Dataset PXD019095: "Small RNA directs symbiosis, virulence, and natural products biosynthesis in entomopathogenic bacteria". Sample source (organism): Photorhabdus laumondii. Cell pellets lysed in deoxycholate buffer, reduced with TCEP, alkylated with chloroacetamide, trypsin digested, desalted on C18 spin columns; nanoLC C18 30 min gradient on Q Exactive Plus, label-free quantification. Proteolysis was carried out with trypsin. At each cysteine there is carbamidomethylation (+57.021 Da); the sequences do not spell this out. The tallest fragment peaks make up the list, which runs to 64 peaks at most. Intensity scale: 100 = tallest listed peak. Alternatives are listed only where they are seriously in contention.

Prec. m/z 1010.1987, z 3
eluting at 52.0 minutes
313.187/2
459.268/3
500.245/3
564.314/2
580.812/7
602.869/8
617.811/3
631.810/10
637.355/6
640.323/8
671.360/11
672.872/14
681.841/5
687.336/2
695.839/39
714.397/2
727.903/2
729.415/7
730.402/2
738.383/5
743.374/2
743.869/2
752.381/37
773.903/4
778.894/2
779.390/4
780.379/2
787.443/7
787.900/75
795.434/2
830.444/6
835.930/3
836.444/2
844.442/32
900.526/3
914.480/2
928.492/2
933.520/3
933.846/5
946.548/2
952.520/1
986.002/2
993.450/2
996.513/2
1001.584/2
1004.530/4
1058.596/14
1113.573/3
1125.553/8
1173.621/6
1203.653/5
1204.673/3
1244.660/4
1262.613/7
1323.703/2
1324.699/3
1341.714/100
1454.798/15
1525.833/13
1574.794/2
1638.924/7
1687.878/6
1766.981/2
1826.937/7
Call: DDIRPVVSNEHQLALPADGTISQLGNIR
P(correct): 99%
PTMs: none
Chemical formula: C129H214N40O44
Theoretical neutral mass: 3027.5738 Da
Intensity explained: 81%
Backbone bonds with an ion: 16 of 27
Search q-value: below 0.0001
Protein match: Phosphatidylserine decarboxylase proenzyme (psd, Q7MYS6)
Location: 73-100
Organism: Photorhabdus laumondii
Neutral mass: 3027.574 Da
Order taken from the database: I3-R4, P5-V7, S8-N9, G19-T20, S22-L24, G25-R28
Fragment ions: int. QLA 313.187, y4 459.268, b4 500.245, b11++ 631.810, y13++ 671.360, b12++ 695.839, y14++ 727.903, b13-H2O++ 743.374, b13-NH3++ 743.869, b13++ 752.381, b14-H2O++ 778.894, b14-NH3++ 779.390, y7 787.443, b14++ 787.900, b7 795.434, b15-NH3++ 835.930, b15-NH3++ isotope 836.444, b15++ 844.442, y8 900.526, b17++ 928.492, y26+++ 933.520, y26+++ isotope 933.846, y18++ 952.520, b18++ 986.002, b9 996.513, prec-NH3+++ 1004.530, y10 1058.596, b10 1125.553, y11 1173.621, y12 1244.660, b11 1262.613, y13-H2O 1323.703, y13-H2O isotope 1324.699, y13 1341.714, y14 1454.798, y15 1525.833, b14 1574.794, y16 1638.924, b15 1687.878, y17 1766.981